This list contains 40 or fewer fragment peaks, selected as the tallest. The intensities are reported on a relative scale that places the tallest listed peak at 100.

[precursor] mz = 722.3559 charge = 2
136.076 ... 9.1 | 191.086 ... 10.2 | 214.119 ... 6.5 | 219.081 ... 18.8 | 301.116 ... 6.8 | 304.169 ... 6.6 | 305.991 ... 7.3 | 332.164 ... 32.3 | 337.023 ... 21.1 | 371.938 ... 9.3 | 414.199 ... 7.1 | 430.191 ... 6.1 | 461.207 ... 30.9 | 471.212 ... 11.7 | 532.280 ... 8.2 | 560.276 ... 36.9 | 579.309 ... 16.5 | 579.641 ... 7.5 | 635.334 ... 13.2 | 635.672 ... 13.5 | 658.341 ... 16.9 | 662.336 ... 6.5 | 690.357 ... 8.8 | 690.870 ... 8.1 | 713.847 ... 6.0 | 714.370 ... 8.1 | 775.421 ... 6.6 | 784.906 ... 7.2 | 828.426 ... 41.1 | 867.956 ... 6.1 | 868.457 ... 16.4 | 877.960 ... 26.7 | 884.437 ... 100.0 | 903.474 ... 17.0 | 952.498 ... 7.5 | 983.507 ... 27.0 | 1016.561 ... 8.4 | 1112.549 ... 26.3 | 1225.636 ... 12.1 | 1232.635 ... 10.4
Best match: M(ox)ALEVPEPLGEDK 90%
Modified residues: oxidation on M1 | Calculated mass: 1442.6963 Da | Intensity explained: 54% | Protein's organism: Homo sapiens | Observed mass: 1442.697 Da | Order not shown by the fragments: M1-A2, P6-E7, P8-K13
Peak annotations: 658.341 (y(6)); 884.437 (y(8)); 983.507 (y(9)); 1112.549 (y(10)); 1225.636 (y(11)); 219.081 (b(2)); 332.164 (b(3)); 461.207 (b(4)); 560.276 (b(5)); 430.191 (y(4)-H2O); 191.086 (a(2)); 304.169 (a(3)); 532.280 (a(5)); 690.357 (prec-CH4SO++); 713.847 (prec-NH3++)

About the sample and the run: The sample was taken from Homo sapiens. The fragmentation method was HCD.